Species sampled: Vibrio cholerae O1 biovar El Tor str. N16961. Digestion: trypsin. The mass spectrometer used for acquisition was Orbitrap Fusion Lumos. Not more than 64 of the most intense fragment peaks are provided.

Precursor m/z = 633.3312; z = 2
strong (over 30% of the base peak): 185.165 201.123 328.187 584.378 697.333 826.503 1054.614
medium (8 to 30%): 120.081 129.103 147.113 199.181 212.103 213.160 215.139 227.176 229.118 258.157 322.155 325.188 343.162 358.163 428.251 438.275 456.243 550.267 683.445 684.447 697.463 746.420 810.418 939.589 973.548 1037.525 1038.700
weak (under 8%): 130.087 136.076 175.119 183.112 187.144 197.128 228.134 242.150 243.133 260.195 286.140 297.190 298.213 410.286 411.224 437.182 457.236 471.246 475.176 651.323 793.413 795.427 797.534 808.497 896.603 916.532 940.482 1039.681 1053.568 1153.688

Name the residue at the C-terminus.
Arginine, symbol R.

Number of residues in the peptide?
11 residues in total.

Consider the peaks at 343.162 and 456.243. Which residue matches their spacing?
Difference 113.081, in line with leucine or isoleucine (L/I) (residue mass 113.084).

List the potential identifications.
DLGGLIFIDM(ox)R
Match probability: 99%

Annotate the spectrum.
  175.119 y(1)
  322.155 y(2)
  437.182 y(3)
  550.267 y(4)
  697.333 y(5)
  810.418 y(6)
  229.118 b(2)
  286.140 b(3)
  343.162 b(4)
  456.243 b(5)
  258.157 y(2)-64
  746.420 y(6)-64
  916.532 y(8)-64
  973.548 y(9)-64
  201.123 a(2)
  428.251 a(5)
  228.134 int. LGG
  120.081 Imm-F
Probable co-eluting peptide: LVDLELPNILK/2 at m/z 633.89, with y(1) 147.113, b(2) 213.160, y(2) 260.195, b(3) 328.187, y(5) 584.378, y(6) 697.463, y(7) 826.503, y(8) 939.589, y(9) 1054.614, y(10) 1153.688